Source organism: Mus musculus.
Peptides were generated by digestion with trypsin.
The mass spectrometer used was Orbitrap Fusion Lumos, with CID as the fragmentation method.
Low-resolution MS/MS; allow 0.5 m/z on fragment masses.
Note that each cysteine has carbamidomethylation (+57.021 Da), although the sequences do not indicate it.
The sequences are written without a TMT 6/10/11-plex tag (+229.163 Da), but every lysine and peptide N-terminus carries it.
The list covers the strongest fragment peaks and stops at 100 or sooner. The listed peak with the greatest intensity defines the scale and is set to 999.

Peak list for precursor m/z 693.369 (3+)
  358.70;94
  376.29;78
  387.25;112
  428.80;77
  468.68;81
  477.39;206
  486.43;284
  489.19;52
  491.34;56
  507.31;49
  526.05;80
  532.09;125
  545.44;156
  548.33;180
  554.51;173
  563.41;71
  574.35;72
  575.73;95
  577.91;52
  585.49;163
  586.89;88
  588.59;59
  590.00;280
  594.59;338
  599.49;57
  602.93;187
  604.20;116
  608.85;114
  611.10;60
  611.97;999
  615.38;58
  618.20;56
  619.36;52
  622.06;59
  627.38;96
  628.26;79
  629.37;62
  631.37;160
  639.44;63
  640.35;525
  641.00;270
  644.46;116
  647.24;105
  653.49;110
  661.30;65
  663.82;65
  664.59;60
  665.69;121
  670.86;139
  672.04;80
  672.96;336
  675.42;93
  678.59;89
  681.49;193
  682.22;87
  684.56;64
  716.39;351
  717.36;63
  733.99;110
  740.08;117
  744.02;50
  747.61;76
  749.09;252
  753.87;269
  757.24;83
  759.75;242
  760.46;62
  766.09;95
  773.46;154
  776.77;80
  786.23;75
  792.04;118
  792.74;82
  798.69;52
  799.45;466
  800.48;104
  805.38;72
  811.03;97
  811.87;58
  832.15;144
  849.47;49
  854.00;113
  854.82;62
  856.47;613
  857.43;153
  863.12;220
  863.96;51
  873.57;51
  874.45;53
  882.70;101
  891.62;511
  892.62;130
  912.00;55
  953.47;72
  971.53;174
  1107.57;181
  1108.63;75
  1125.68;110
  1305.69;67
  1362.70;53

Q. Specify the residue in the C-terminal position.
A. Lysine, written K.

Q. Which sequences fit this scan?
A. GETGPQGPPGPTGPAGDK - 99%

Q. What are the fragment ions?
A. 611.97 y11++, 856.47 b7, 640.35 y12++, 799.45 b6, 716.39 y5, 672.96 b13-H2O++, 486.43 y8++, 602.93 b11++ or y11-H2O++, 1107.57 b10, 548.33 y3, 971.53 y8, 554.51 b10++ or y10-H2O++, 545.44 b10-H2O++, 773.46 y6, 832.15 y16++, 644.46 b12-H2O++, 387.25 y6++, 653.49 b12++, 1125.68 y10, 800.48 b6 isotope, 766.09 b15++, 358.70 y5++, 526.05 b9++, 376.29 y1, 574.35 b4, 953.47 b8, 563.41 y10++, 1305.69 b12, 717.36 y5 isotope, 491.34 y2, 1362.70 b13, 874.45 y7, 489.19 a3

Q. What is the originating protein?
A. Collagen alpha-1(III) chain (Col3a1, P08121), residues 611 to 628.

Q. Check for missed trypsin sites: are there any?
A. Count: 0.

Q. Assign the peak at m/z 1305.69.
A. The ion observed at m/z 1305.69 is b12. It represents the first 12 residues (GETGPQGPPGPT), charge 1+.

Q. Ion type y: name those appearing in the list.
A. y1, y2, y3, y5, y6, y7, y8, y10, y11, y12 and y16.